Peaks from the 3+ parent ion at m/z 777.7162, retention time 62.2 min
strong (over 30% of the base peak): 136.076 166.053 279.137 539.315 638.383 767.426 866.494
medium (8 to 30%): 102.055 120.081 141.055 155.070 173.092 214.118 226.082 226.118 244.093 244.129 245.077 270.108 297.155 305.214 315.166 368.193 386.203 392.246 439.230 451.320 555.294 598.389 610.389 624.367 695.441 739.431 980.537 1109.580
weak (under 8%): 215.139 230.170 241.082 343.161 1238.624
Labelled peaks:
- 767.426: b4+
- 166.053: y1+
- 638.383: b3+
- 866.494: b5+
- 539.315: b2+
- 279.137: y2+
- 102.055: imm E
- 226.118: internal-AAT-H2O
- 244.093: internal-NE
- 392.246: b1+
- 980.537: b6+
- 214.118: internal-VN
- 244.129: internal-AAT
- 1109.580: b7+
- 315.166: internal-AAAT
- 226.082: internal-NE-H2O
- 305.214: tag ion
- 120.081: imm F
- 739.431: a4+
- 173.092: internal-AT
- 610.389: a3+
- 215.139: y2-CH4SO+
- 343.161: internal-EVN
- 1238.624: b8+
Candidate: [TMTpro]-SFVEVNEEGTEAAAATAAIM[Oxidation]
Certainty: confident, 99%
Modifications: a TMTpro tag on the N-terminus and oxidation on M20 | Calculated mass: 2330.1272 Da | Taxon: Homo sapiens | Neutral mass: 2330.127 Da | Termini: one end was not made by the enzyme

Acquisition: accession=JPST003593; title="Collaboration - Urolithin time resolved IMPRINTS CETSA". Biological source: Homo sapiens. The sample: strain: HEK293; material: cells; fraction: 2. Protease for the digest: trypsin. Run on Q Exactive, fragmented with HCD.